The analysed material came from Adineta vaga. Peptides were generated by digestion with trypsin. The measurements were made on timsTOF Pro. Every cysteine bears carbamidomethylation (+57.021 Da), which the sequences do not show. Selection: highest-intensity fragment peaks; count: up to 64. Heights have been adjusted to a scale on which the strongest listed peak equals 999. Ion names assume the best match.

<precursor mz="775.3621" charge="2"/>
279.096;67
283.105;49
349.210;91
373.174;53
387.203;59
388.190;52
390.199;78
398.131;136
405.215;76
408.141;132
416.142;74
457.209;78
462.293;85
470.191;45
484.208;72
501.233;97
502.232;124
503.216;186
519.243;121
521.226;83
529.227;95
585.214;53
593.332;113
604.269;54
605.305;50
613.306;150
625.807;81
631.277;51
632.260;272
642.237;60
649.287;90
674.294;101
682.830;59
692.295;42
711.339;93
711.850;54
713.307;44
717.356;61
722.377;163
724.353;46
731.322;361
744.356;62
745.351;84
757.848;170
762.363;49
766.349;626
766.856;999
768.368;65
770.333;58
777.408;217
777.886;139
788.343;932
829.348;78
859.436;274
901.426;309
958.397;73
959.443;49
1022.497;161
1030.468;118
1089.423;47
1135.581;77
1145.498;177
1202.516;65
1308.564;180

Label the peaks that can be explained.
731.322,y6
788.343,y7
901.426,y8
1145.498,y10
1308.564,y11
405.215,b3
649.287,b5
762.363,b6
373.174,y3-H2O
713.307,y6-H2O
770.333,y7-H2O
387.203,b3-H2O
388.190,b3-NH3
502.232,b4-H2O
503.216,b4-NH3
631.277,b5-H2O
632.260,b5-NH3
744.356,b6-H2O
745.351,b6-NH3
766.349,precursor-H2O 2+
279.096,int. YD
408.141,int. YDE
470.191,int. PNEE
521.226,int. LYDE
585.214,int. PNEED
766.856,precursor-H2O 2+ 13C

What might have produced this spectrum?
QLYDELGPNEEDK (near certain, 99%)
Looks chimeric with: EGNDLYHEMITTK (2+, m/z 775.87): y3 349.210, b4 416.142, y4 462.293, b5 529.227, y5 593.332, b6 692.295, y6 722.377, b7 829.348, y7 859.436, b8 958.397, y8 1022.497, y9 1135.581, b10 1202.516